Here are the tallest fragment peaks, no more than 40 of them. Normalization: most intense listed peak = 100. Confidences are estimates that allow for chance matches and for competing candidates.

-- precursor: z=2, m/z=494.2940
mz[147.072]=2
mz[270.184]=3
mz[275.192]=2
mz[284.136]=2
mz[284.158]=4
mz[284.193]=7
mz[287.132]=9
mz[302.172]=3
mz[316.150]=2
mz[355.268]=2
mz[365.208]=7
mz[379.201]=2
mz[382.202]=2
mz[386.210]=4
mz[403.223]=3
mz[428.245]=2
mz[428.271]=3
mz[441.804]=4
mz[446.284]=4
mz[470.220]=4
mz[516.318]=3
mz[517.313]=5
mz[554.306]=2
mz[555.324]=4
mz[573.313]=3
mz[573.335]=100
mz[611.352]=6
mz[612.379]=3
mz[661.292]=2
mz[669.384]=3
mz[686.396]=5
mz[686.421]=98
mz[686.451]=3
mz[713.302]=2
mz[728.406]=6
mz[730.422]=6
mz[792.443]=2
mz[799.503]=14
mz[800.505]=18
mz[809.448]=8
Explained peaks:
- y4, 516.318
- y5 +G, 573.335
- y6 +I, 686.421
- y7 +I, 799.503
- b3 +STI, 302.172
- y2-NH3, 287.132
- y5-H2O, 555.324
- b3-H2O, 284.158
Peptide matches:
#1 STIIGLVER - 99%
Molecular formula: C43H78N12O14 | Theoretical neutral mass: 986.5760 Da | Matched intensity: 64% | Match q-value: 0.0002 | Source protein: Leptomycin B resistance protein pmd1 (pmd1, P36619) | Species: Schizosaccharomyces pombe | Neutral mass: 986.573 Da

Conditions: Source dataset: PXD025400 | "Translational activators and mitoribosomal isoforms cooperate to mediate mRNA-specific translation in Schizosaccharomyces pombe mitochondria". Organism(s): Schizosaccharomyces pombe 927. The study identifies translational activators (Cbp7, Cbp8) and partners controlling Cytb and Cox1 synthesis in fission yeast mitochondria. cMyc-tagged Cbp7, Mrh5 and Ppr4 were immunoprecipitated from mitochondrial extracts, with an untagged wild type as control, and co-purifying proteins were identified by LC-MS/MS. Conditions of this sample: material: mitochondria; extract: anti-cMyc immunoprecipitate. Digestion protease: trypsin. Measurements were performed with timsTOF Pro as the instrument.